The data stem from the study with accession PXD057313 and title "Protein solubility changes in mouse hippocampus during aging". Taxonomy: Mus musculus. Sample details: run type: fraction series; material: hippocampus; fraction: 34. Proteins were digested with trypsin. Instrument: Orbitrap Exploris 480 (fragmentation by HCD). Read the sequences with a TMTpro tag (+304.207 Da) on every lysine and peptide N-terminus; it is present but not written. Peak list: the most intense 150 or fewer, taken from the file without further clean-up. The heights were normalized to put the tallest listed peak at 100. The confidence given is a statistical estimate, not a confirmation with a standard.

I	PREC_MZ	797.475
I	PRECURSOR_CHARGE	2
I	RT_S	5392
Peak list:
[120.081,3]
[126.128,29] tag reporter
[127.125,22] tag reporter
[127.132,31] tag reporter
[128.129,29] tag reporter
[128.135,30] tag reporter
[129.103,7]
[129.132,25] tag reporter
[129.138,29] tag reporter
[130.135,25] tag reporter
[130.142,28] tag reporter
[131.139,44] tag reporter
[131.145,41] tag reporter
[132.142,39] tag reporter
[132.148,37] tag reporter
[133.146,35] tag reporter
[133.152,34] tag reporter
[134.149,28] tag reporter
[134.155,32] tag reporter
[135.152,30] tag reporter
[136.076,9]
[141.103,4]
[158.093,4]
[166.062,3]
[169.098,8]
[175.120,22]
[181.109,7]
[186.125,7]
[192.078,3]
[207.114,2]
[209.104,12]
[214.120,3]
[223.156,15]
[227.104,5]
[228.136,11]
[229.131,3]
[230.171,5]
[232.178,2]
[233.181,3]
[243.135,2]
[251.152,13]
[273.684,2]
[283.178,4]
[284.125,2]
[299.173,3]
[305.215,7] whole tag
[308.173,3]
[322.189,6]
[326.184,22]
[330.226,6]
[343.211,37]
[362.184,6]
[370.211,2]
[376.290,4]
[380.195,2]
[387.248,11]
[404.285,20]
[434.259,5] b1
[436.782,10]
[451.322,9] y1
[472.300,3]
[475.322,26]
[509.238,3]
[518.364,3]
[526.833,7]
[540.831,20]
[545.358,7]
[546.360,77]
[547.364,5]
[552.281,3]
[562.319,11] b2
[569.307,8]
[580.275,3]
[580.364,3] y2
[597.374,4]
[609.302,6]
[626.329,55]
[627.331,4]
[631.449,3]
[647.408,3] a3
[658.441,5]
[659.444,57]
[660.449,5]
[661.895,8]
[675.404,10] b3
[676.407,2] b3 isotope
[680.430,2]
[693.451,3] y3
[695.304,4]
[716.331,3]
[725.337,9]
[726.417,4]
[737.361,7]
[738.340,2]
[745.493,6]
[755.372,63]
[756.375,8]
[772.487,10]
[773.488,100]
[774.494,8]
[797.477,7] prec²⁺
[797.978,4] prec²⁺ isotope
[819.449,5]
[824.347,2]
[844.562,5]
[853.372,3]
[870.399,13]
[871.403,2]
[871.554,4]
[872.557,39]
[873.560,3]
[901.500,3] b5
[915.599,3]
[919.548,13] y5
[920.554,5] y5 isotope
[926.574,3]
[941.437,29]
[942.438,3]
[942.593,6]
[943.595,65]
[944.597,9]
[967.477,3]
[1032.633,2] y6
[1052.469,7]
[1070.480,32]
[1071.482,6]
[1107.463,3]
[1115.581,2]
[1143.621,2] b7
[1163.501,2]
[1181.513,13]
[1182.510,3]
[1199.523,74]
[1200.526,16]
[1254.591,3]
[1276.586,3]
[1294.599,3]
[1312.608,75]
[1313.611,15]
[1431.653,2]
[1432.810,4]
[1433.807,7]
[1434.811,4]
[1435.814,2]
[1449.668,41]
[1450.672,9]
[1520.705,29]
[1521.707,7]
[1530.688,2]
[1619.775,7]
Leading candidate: EQLPELEK
Assignment confidence: 90%
Modified residues: only the fixed ones
Bond coverage: 6 of 7
From protein: Rap guanine nucleotide exchange factor 4 (Rapgef4, Q9EQZ6)
Residues: 621-628
Species: Mus musculus
Precursor neutral mass: 1592.935 Da